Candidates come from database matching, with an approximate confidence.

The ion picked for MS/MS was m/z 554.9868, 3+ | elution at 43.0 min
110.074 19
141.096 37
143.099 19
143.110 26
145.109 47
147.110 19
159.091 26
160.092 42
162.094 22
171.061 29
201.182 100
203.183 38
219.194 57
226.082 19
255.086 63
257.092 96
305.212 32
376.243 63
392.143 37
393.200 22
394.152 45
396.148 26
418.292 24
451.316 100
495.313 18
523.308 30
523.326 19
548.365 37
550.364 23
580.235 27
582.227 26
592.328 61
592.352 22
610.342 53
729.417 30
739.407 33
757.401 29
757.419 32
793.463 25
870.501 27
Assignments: 305.21 -> cleaved tag, 376.24 -> b1, 451.32 -> y1, 495.31 -> a2, 523.33 -> b2, 592.33 -> b3-H2O, 610.34 -> b3, 729.42 -> a4, 739.41 -> b4-H2O, 757.42 -> b4, 793.46 -> y4, 870.50 -> b5
First choice: [iTRAQ8plex]-AFSFLNEVK[iTRAQ8plex] (confidence 99%)
Mods: an iTRAQ 8-plex tag on the N-terminus and an iTRAQ 8-plex tag on K9
Precursor mass error: -13.0 ppm
Backbone bonds with an ion: 6 of 8
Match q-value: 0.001
Protein match: Vesicle-associated membrane protein 7 (Vamp7, P70280)
Observed mass: 1661.939 Da
Order not fixed by the main ion series: N6-V8

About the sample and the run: The sample was prepared from Mus musculus. Cell pellets after 24 h inhibitor or DMSO treatment; tryptic digestion, iTRAQ 8-plex labelling, peptide fractionation, LC-MS/MS on TripleTOF 5600, quantification with ProteinPilot. Conditions of this sample: material: cultured fibroblast cells; time: 24 h treatment; medium: DMEM with 10% fetal bovine serum; mixed in run: normal NIH-3T3 and Ras-transformed NIH-3T3 cells treated with vehicle (DMSO), geldanamycin, PU-H71 or pochoxime A. Digestion: trypsin. These spectra were measured on TripleTOF 5600.